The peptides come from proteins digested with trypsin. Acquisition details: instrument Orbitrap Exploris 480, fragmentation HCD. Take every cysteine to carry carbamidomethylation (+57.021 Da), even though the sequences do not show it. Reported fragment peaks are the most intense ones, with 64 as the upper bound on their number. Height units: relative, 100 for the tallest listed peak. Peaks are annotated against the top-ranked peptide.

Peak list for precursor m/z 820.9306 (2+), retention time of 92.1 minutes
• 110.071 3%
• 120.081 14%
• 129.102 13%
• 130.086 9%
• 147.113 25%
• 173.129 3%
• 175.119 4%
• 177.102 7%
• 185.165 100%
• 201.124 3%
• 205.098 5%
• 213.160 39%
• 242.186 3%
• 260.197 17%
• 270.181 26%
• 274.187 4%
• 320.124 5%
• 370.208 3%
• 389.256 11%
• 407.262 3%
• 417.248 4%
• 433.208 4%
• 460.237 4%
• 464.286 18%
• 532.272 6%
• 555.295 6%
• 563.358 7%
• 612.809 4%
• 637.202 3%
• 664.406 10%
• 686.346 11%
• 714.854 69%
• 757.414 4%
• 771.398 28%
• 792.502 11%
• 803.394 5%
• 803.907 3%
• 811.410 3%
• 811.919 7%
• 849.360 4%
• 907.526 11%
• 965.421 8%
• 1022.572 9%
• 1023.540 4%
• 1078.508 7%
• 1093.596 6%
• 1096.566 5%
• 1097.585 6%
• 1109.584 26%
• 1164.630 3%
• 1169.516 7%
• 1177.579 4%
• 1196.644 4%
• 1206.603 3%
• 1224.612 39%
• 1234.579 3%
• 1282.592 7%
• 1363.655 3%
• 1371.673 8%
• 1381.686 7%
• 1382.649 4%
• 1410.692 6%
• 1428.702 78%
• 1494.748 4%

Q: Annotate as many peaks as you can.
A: 120.08 imm(F), 129.10 y1-H2O, 130.09 y1-NH3, 147.11 y1, 173.13 internal TV-CO, 177.10 internal GF-CO, 185.17 a2, 201.12 internal TV, 205.10 internal GF, 213.16 b2, 242.19 a3, 260.20 y2, 270.18 b3, 320.12 internal GFD, 389.26 y3-H2O, 407.26 y3, 417.25 b4, 433.21 internal IGFD, 464.29 y4, 532.27 b5, 555.30 y10^2, 563.36 y5, 612.81 y11^2, 664.41 y6, 686.35 y12^2, 714.85 y13^2, 771.40 y14^2, 792.50 y7, 811.92 parent-H2O^2, 849.36 b8, 907.53 y8, 1078.51 b10, 1109.58 y10, 1177.58 b11, 1206.60 y11-H2O, 1224.61 y11, 1234.58 b12, 1363.66 b13-H2O, 1371.67 y12, 1410.69 y13-H2O, 1428.70 y13, 1494.75 b14

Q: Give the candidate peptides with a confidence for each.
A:
* VIGFDSDDKTVGFLK 99%

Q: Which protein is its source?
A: Solute-binding component of ABC transporter (RL0518, Q1MLZ2, Rhizobium johnstonii), residues 253 to 267; number of other genes with the same peptide: 15.